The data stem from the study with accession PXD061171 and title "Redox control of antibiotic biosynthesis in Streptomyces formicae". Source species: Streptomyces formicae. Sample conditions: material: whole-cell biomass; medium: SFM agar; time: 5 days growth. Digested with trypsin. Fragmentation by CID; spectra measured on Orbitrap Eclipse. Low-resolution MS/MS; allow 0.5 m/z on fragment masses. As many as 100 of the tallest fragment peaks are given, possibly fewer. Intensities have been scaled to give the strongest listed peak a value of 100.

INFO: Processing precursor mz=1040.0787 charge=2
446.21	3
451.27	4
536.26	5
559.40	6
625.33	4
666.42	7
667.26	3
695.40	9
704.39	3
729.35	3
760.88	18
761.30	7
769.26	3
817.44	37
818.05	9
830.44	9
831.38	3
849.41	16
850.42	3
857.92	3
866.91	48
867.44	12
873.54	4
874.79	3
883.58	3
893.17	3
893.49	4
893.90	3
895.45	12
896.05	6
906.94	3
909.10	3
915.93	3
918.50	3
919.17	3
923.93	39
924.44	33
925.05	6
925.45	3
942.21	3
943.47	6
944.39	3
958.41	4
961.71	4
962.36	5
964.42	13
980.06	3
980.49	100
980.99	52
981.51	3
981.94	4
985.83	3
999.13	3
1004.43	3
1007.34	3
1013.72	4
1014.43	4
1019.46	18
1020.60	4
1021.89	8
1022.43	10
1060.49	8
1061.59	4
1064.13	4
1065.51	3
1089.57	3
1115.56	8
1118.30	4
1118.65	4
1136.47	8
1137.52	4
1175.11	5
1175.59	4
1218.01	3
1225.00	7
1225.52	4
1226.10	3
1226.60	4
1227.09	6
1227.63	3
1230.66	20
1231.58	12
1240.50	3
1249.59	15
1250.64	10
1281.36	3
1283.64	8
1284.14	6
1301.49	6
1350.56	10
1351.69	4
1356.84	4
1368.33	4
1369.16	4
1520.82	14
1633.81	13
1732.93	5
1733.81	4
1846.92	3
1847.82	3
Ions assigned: y5 at 446.21, y6 at 559.40, y8 at 729.35, y9 at 830.44, y10 at 943.47, y12 at 1115.56, b7 at 964.42, b8 at 1065.51, b9 at 1136.47, b10 at 1249.59, b11 at 1350.56, b13 at 1520.82, b14 at 1633.81, b15 at 1732.93, b17 at 1846.92, a3 at 536.26, y9 M+1 at 831.38, y10 M+1 at 944.39, b9 M+1 at 1137.52, b10 M+1 at 1250.64, b11 M+1 at 1351.69, b15 M+1 at 1733.81, b17 M+1 at 1847.82
Match: [TMTpro]-ASTDDAVTALTGLIVGGLT 0.90
Mods: a TMTpro tag on the N-terminus; Mass error: -0.1 ppm; Matched intensity: 18%; Cleavages seen: 9 of 18; Source protein: Transcriptional regulator, TetR family (KY5_7273c, A0A291QKR8); Residues: 173-191; Species: Streptomyces formicae; Order not shown by the fragments: A1-V7, G12-L13, L18-T19